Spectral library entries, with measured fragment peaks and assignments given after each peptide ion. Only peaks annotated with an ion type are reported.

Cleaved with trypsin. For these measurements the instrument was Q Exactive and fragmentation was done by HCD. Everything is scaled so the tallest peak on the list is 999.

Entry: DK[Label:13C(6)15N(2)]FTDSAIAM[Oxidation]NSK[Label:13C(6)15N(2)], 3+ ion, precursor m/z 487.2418
120.081	465	Imm-F
137.117	999	y1-18
155.127	546	y1
234.131	52	b2-18
242.158	152	y2
339.175	53	y3-17
356.202	136	y3
399.213	53	b3
439.238	64	y4-64
443.716	114	b8^2
503.237	204	y4
510.278	290	y5-64
574.275	586	y5
615.289	56	b5
623.363	122	y6-64
684.302	63	b6-18
687.364	228	y6
755.344	54	b7-18
773.352	71	b7
Conf.: 99%

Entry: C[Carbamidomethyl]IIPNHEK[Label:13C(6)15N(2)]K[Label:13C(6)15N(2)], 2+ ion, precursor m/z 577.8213
102.055	22	Imm-E
110.072	219	Imm-H
133.043	101	a1
137.117	310	y1-18
155.128	74	y1
246.128	999	a2
274.122	522	b2
291.238	28	y2
349.163	30	int. PNH
384.719	42	y6^2
387.209	39	b3
478.203	88	int. PNHE
557.331	42	y4
751.410	34	y6-17
768.436	395	y6
881.511	121	y7
Conf.: 99%